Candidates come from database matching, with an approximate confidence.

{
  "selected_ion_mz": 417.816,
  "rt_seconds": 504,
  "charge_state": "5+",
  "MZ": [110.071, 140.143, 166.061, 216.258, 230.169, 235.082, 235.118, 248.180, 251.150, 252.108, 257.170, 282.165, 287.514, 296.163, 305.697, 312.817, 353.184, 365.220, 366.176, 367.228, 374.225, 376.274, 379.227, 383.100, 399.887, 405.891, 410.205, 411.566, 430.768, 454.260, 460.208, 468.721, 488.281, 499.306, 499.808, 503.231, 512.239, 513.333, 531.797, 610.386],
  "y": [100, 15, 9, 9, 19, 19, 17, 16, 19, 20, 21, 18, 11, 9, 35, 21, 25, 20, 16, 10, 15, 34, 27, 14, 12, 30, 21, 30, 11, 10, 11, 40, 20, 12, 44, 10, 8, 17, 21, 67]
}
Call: [TMT6plex]-HSHNNN[Deamidated]SSDLHPHK[TMT6plex] with an M+2 precursor, 75% / [TMT6plex]-HSHNN[Deamidated]NSSDLHPHK[TMT6plex] with an M+2 precursor, 10% / [TMT6plex]-HSHNNNSSDLHPHK[TMT6plex] with an M+3 precursor, 5%
Deamidation and a 13C precursor both add about 1 Da.
Protein: Histidine-rich glycoprotein (HRG, P04196); Location: 340-353; Protein's organism: Homo sapiens
Annotated peaks, assuming the first: {"imm H": 110.071, "y3+": 610.386, "y3++": 305.697, "y1+": 376.274, "b4++": 353.184, "b5++": 410.205, "y7++": 531.797, "y2++": 257.170, "internal HN": 252.108, "y6++": 488.281, "intact tag": 230.169, "internal LH": 251.150, "y2+": 513.333, "internal HP": 235.118, "internal DLH": 366.176, "y4++": 374.225, "y5++": 430.768, "y5+++": 287.514, "b1+": 367.228, "b2+": 454.260, "b3++": 296.163}

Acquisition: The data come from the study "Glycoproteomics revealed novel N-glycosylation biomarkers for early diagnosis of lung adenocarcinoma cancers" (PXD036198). The origin of the sample is Homo sapiens. Recorded for this sample: material: blood plasma; extract: HILIC-enriched N-glycopeptides, deglycosylated with PNGase F; mixed groups: stage I lung adenocarcinoma and healthy controls. enzyme=trypsin. How were the spectra acquired? On Q Exactive HF, using HCD.